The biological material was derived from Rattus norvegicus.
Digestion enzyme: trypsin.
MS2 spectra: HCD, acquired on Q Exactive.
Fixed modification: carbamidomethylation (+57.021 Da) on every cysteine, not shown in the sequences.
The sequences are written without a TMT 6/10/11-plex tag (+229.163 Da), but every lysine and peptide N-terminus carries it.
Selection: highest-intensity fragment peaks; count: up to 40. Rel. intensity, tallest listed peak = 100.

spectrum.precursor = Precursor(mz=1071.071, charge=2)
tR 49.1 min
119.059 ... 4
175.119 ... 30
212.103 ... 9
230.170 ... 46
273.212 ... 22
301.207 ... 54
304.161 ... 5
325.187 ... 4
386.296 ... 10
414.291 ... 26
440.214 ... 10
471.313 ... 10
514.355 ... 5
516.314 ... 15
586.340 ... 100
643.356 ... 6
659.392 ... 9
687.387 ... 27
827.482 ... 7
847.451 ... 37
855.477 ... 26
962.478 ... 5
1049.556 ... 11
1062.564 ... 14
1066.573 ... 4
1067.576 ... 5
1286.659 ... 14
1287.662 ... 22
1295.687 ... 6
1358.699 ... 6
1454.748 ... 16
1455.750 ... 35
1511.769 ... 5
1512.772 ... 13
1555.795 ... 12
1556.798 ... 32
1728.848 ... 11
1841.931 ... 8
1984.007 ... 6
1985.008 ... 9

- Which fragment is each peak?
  {"y(1) +R": 175.119, "y(2) +E": 304.161, "y(4) +LV": 516.314, "y(7) +TTE": 847.451, "y(8) +D": 962.478, "y(11) +PNI": 1286.659, "y(13) +PA": 1454.748, "y(14) +T": 1555.795, "b(1) +A": 301.207, "b(2) +L": 414.291, "b(3) +G": 471.313, "b(4) +D": 586.340, "b(5) +T": 687.387, "b(7) +PA": 855.477, "b(9) +PN": 1066.573, "a(1)": 273.212, "a(2)": 386.296, "a(5)": 659.392, "a(7)": 827.482, "prec-NH3^2+": 1062.564, "int. PN": 212.103, "int. PNI": 325.187, "int. PNID": 440.214, "intact tag": 230.170, "b(9) M+1": 1067.576, "y(11) M+1": 1287.662}

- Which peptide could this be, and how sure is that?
  ALGDTPAPNIDTTELVER
Estimated probability: 0.99